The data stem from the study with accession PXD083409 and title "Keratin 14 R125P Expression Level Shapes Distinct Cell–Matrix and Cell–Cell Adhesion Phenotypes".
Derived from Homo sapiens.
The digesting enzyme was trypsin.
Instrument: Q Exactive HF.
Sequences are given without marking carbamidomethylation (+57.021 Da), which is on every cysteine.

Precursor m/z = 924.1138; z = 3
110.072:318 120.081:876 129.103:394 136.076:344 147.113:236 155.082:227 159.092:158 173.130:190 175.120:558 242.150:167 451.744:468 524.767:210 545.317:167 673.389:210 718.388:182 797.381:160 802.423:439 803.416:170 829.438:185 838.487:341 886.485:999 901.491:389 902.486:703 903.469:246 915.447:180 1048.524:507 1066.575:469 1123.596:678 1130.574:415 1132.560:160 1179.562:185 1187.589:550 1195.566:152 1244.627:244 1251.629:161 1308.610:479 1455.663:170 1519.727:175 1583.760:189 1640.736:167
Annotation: y1 at 175.12; y6 at 718.39; y8 at 886.49; y10 at 1130.57; y11 at 1187.59; b4 at 545.32; b5 at 673.39; b6 at 802.42; b7 at 901.49; b8 at 1048.52; b8²⁺ at 524.77; b9 at 1179.56; b10 at 1308.61; b11 at 1455.66; b12 at 1583.76; b13 at 1640.74; y10-CH4SO at 1066.58; y11-CH4SO at 1123.60; internal GP at 155.08; internal QL at 242.15; immonium F at 120.08
Top candidate: RFQLQEVM[+15.9949]MEFQGPM[+15.9949]PAGMLIER
Est. probability: 70%
Runners-up: RFQLQEVM[+15.9949]MEFQGPMPAGM[+15.9949]LIER (prob. 30%)
These differ only in where the modification sits.
Neutral mass: 2769.320 Da